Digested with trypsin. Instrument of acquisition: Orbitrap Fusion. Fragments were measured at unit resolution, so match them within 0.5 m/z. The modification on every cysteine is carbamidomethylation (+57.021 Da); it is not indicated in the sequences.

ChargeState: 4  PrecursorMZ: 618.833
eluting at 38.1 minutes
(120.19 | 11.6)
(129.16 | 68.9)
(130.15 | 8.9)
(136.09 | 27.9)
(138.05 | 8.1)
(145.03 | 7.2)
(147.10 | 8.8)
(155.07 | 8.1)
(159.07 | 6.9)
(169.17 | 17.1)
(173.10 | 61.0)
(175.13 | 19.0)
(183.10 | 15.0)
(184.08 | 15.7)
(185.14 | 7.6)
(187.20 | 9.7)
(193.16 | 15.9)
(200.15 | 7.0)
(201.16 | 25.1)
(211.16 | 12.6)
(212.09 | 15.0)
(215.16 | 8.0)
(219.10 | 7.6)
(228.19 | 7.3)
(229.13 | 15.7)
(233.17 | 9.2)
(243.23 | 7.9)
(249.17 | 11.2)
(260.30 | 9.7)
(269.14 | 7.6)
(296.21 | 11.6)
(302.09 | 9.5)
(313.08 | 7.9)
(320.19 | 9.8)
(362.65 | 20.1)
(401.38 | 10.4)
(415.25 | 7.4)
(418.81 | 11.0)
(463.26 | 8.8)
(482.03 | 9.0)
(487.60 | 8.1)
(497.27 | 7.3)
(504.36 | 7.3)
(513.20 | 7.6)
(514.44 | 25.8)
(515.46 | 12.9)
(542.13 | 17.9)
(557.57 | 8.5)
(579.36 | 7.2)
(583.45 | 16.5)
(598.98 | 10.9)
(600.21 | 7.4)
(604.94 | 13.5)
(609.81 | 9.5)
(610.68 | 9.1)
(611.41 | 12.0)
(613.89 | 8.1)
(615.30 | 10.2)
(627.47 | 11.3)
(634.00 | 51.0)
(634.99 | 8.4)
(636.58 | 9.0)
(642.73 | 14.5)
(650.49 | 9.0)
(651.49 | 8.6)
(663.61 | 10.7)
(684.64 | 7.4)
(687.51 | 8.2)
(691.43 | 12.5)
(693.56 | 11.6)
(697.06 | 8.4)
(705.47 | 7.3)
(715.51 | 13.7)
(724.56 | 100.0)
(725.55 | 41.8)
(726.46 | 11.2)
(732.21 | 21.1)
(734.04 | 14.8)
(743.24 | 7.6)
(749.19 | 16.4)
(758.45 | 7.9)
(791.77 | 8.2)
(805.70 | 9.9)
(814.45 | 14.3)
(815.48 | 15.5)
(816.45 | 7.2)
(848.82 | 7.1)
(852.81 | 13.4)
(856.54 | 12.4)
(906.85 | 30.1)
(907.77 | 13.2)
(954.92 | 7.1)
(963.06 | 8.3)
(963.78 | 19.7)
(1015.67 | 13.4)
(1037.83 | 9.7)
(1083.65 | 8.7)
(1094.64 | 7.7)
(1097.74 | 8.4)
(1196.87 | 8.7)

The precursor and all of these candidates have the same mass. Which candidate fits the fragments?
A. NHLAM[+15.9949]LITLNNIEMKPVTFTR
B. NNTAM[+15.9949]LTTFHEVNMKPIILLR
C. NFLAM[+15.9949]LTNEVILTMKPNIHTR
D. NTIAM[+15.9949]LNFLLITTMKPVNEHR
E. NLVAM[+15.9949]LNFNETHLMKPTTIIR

The answer is B, NNTAM[+15.9949]LTTFHEVNMKPIILLR.

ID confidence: very high
Interpreted peaks: 175.13 (y1) | 401.38 (y3) | 514.44 (y4) | 627.47 (y5) | 724.56 (y6) | 852.81 (y7) | 1097.74 (y9) | 1196.87 (y10) | 663.61 (y11 2+) | 732.21 (y12 2+) | 805.70 (y13 2+) | 906.85 (y15 2+) | 963.06 (y16 2+) | 229.13 (b2) | 211.16 (b2-H2O) | 212.09 (b2-NH3) | 313.08 (b3-NH3) | 302.09 (a3) | 120.19 (immonium F) | 725.55 (y6 iso1)